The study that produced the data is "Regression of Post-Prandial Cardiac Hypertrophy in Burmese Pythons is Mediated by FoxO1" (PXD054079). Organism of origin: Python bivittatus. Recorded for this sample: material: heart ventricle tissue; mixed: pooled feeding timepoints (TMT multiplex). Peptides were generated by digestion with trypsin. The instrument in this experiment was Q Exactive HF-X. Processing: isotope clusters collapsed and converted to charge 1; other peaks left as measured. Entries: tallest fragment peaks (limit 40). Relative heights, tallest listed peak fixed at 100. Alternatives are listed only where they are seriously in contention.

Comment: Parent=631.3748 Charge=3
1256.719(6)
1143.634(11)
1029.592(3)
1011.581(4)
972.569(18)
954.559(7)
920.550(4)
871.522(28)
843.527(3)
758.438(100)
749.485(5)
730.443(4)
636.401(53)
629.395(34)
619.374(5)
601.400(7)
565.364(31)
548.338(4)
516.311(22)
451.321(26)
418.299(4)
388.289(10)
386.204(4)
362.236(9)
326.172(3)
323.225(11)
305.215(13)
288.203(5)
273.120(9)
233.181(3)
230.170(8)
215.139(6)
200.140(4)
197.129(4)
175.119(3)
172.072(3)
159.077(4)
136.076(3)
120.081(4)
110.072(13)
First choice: [+304.2071]-GPGLEITGNIANK[+304.2071]
How sure: firm
Modifications: a TMTpro tag on the N-terminus and a TMTpro tag on K13
Mass error: +0.1 ppm
Explained intensity: 86%
Bonds covered: 11 of 12
Protein: Filamin-B isoform X1 (FLNB, A0A9F2NB81)
Measured neutral mass: 1891.103 Da
Residues the ladder does not order: P2-G3
Fragment ions:
1256.719(6) b10
1143.634(11) b9
1029.592(3) b8
1011.581(4) b8-H2O
972.569(18) b7
954.559(7) b7-H2O
920.550(4) y6
871.522(28) b6
843.527(3) a6
758.438(100) b5
749.485(5) y4
730.443(4) a5
636.401(53) y3
629.395(34) b4
619.374(5) y3-NH3
601.400(7) a4
565.364(31) y2
548.338(4) y2-NH3
516.311(22) b3
451.321(26) y1
418.299(4) ?
388.289(10) ?
386.204(4) int. ITGN
362.236(9) b1
326.172(3) ?
323.225(11) ?
305.215(13) cleaved tag
288.203(5) ?
273.120(9) int. TGN
233.181(3) ?
230.170(8) ?
215.139(6) int. IT
200.140(4) ?
197.129(4) int. IT-H2O
175.119(3) ?
172.072(3) int. GN
159.077(4) int. TG
136.076(3) ?
120.081(4) ?
110.072(13) ?